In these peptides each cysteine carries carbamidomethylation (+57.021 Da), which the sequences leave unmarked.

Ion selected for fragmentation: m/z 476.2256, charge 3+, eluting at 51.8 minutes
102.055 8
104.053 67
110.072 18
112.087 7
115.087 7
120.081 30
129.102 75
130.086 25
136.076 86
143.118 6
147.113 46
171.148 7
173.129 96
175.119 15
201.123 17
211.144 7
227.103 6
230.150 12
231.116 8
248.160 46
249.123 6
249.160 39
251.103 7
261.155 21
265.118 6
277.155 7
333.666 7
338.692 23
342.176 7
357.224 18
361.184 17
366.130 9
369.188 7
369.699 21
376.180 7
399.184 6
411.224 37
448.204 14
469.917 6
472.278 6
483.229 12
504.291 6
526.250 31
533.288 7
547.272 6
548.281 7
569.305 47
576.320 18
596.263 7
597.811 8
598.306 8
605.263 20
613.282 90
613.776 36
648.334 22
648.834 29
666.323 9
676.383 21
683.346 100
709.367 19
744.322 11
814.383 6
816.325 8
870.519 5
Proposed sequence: SIRPDNMSDYTK [0.99]
Modified residues: none
Chemical formula: C59H95N17O22S
Calculated monoisotopic mass: 1425.6558 Da
Intensity explained: 67%
Bond coverage: 9 of 11
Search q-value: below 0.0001
Measured neutral mass: 1425.655 Da
Order taken from the database: S1-I2, P4-D5
Annotated peaks:
147.113	y1+
248.160	y2+
411.224	y3+
526.250	y4+
613.282	y5+
744.322	y6+
613.776	y10++
201.123	b2+
357.224	b3+
569.305	b5+
683.346	b6+
342.176	b6++
814.383	b7+
129.102	y1-H2O+
130.086	y1-NH3+
230.150	y2-H2O+
605.263	y10-NH3++
666.323	b6-NH3+
333.666	b6-NH3++
399.184	b7-NH3++
173.129	a2+
265.118	YT internal
366.130	SDY internal
369.188	RPD internal
483.229	RPDN internal
104.053	imm(M)
112.087	imm(R-NH3)
136.076	imm(Y)

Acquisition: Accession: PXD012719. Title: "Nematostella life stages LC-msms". Sample source (organism): Nematostella vectensis. Proteins were proteolysed with trypsin. Instrument = Q Exactive; fragmentation = HCD.